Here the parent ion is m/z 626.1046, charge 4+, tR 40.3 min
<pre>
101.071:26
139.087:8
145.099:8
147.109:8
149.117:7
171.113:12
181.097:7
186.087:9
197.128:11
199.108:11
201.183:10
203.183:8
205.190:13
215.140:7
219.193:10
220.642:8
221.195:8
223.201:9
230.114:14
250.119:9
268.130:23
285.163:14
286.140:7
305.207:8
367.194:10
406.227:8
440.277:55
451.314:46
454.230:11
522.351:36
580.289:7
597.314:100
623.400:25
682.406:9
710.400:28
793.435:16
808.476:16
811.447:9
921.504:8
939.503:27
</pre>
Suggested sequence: [iTRAQ8plex]-YELTQPTSVSVALGQTAK[iTRAQ8plex]
Match confidence: fairly confident, 90%
Also possible: nothing close
Explained intensity: 71%
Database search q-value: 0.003
Observed mass: 2500.389 Da
Fragment annotation: 597.314 b2 | 440.277 a1 | 451.314 y1 | 522.351 y2 | 710.400 b3 | 939.503 b5 | 101.071 Q immonium | 623.400 y3 | 268.130 int PTS-H2O | 793.435 b4-H2O | 808.476 y5 | 230.114 int TQ | 171.113 int VA | 199.108 int PT | 811.447 b4 | 186.087 int GQ | 682.406 a3 | 181.097 int PT-H2O | 286.140 int PTS

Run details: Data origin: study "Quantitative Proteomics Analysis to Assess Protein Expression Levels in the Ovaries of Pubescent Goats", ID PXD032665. Species: Capra hircus. The sample: strain: Anhui white goat; material: ovary; itraq mix: prepubertal and pubertal ovaries. Digested with trypsin. These spectra were measured on Q Exactive HF.